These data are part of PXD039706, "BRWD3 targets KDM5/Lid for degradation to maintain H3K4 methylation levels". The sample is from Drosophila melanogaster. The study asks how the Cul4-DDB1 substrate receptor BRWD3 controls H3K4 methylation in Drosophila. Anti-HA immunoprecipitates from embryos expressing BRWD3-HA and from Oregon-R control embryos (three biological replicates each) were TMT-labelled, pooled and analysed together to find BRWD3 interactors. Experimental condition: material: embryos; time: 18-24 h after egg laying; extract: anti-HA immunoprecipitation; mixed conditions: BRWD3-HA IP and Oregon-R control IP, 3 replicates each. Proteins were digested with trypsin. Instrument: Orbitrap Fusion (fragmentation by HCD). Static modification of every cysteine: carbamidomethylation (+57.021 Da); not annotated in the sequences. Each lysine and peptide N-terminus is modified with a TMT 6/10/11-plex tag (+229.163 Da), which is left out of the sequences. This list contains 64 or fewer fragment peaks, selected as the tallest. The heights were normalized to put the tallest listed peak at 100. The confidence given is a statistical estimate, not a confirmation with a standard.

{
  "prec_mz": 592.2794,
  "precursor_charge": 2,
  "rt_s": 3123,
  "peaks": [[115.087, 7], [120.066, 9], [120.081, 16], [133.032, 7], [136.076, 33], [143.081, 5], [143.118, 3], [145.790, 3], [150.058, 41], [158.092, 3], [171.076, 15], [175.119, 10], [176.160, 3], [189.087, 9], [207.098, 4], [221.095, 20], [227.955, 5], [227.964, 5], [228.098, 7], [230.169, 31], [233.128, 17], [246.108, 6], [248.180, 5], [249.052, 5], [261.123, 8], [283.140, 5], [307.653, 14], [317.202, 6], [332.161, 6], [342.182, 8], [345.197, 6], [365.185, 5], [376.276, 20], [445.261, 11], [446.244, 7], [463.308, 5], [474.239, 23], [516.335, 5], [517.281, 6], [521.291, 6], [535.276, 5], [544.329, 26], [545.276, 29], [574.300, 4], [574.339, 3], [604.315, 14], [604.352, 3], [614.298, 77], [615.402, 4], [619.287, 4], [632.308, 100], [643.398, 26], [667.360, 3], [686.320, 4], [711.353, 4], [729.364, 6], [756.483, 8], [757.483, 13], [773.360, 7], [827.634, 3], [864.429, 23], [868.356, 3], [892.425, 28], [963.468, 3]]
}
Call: DEASPYAAM (prob. 0.99)
Modifications: only the fixed ones
Chemical formula: C48[13C]4H79N10[15N]O18S
Intensity explained: 62%
Backbone bonds with an ion: 8 of 8
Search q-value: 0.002
From protein: Small ribosomal subunit protein uS11A (RpS14a, C0HKA0)
Position in protein: 67-75
Organism: Drosophila melanogaster
Measured neutral mass: 1182.544 Da
Order not fixed by the main ion series: none
Fragment assignments:
  115.09 int AA-CO
  136.08 Y immonium
  143.08 int AA
  150.06 y1
  221.10 y2
  230.17 intact tag
  233.13 int PY-CO
  261.12 int PY
  317.20 a1
  332.16 int PYA
  345.20 b1
  446.24 a2
  474.24 b2
  517.28 a3
  545.28 b3
  604.32 a4
  614.30 b4-H2O
  632.31 b4
  711.35 b5-H2O
  729.36 b5
  864.43 a6
  892.43 b6
  963.47 b7